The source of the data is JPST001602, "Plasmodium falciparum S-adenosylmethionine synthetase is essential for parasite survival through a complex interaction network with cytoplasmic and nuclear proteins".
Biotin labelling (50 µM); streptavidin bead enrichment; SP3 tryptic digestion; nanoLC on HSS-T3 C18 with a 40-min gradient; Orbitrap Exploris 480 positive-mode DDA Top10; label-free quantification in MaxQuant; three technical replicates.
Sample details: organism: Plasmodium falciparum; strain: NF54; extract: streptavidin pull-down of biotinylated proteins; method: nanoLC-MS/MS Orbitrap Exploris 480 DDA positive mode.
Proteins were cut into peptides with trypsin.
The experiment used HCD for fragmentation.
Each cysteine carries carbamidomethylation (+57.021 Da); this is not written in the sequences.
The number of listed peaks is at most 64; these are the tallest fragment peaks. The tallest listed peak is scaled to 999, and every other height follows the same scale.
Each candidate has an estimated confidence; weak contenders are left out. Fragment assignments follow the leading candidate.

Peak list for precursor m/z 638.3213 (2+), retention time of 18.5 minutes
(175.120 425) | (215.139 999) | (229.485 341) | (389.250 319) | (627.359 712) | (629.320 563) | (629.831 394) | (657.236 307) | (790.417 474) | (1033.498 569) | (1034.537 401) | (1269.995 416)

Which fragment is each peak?
215.139 a2
627.359 y5
1033.498 y8
629.320 precursor-H2O++
790.417 y6
175.120 y1
389.250 y3

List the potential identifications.
1. ELNEYHTTIR	99%

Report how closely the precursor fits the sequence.
Theoretical m/z 638.3200; mass error +2.0 ppm.